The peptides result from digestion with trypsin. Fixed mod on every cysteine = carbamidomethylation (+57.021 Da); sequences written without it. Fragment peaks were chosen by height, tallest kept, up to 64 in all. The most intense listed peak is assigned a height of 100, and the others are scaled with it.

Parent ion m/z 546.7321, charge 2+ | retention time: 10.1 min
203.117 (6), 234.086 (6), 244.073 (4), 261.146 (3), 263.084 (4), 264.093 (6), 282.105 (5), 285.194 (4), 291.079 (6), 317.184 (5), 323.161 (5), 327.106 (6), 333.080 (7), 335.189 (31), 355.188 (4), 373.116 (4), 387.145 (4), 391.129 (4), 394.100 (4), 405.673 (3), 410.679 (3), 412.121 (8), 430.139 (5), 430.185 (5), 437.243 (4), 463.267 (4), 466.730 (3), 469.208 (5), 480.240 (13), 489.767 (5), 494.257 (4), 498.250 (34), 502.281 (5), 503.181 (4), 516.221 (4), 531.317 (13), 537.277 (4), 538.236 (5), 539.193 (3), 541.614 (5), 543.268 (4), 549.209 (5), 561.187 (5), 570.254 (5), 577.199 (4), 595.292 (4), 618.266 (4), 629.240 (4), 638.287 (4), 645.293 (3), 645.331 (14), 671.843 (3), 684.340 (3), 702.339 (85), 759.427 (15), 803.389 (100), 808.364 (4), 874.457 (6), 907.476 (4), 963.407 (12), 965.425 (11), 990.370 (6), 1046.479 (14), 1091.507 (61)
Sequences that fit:
  ECTGFYTSK, high
Mods: only the fixed ones; Molecular formula: C47H69N11O17S; Precursor mass error: -8.9 ppm; Share of listed intensity explained: 50%; Cleavages seen: 6 of 8
Ions assigned:
317.18 y3-H2O
323.16 y5 2+
335.19 y3
373.12 b3-H2O
391.13 b3
430.14 b4-H2O
480.24 y4-H2O
498.25 y4
577.20 b5-H2O
645.33 y5
684.34 y6-H2O
702.34 y6
803.39 y7
963.41 y8